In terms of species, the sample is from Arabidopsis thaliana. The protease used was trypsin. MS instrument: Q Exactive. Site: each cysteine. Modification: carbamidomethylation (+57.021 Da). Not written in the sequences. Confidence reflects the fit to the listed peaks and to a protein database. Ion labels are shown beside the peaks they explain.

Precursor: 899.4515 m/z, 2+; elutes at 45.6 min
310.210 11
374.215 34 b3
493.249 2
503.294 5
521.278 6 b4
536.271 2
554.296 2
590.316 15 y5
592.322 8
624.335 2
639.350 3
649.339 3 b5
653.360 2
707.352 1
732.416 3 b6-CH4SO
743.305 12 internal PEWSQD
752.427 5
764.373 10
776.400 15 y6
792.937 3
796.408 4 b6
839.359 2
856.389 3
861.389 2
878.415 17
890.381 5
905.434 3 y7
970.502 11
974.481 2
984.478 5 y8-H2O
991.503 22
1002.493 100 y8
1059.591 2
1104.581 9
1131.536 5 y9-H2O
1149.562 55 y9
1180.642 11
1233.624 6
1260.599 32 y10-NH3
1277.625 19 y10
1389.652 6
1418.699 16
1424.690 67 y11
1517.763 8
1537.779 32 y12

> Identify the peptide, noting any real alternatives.
1. M(+15.99)LLFQFPEWSQDLK, 99%

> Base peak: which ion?
mz=1002.493; ion=y8; description=the last 8 residues (PEWSQDLK), charge 1+

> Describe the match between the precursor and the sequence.
The deviation from the calculated m/z of 899.4476 is +4.3 ppm.